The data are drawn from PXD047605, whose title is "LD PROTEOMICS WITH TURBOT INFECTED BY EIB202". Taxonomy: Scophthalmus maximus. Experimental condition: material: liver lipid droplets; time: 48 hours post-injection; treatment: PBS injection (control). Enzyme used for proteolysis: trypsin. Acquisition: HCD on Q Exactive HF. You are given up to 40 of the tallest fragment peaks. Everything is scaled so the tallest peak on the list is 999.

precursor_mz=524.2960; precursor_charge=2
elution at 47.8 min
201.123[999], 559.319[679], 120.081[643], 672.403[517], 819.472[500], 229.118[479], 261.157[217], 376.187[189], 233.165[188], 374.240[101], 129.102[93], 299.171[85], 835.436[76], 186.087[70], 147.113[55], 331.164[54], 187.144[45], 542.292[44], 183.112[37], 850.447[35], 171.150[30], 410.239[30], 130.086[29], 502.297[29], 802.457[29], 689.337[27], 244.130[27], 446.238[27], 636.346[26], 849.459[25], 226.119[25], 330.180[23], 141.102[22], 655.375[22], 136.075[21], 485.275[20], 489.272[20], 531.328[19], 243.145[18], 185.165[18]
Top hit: DLFLGQLNK, confident
Modifications: none; Chemical formula: C48H78N12O14; Bond coverage: 7 of 8; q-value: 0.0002; Measured neutral mass: 1046.577 Da; Order taken from the database: D1-L2
Identified fragments:
201.123[999] = a2, 559.319[679] = y5, 120.081[643] = Imm-F, 672.403[517] = y6, 819.472[500] = y7, 229.118[479] = b2, 261.157[217] = y2, 376.187[189] = b3, 233.165[188] = unknown, 374.240[101] = y3, 129.102[93] = y1-H2O, 299.171[85] = int(LGQ), 835.436[76] = unknown, 186.087[70] = int(GQ), 147.113[55] = y1, 331.164[54] = unknown, 187.144[45] = unknown, 542.292[44] = y5-NH3, 183.112[37] = unknown, 850.447[35] = unknown, 171.150[30] = unknown, 410.239[30] = y7++, 130.086[29] = y1-NH3, 502.297[29] = y4, 802.457[29] = unknown, 689.337[27] = unknown, 244.130[27] = y2-NH3, 446.238[27] = int(FLGQ), 636.346[26] = unknown, 849.459[25] = unknown, 226.119[25] = unknown, 330.180[23] = unknown, 141.102[22] = unknown, 655.375[22] = y6-NH3, 136.075[21] = unknown, 485.275[20] = y4-NH3, 489.272[20] = b4, 531.328[19] = unknown, 243.145[18] = y2-H2O, 185.165[18] = unknown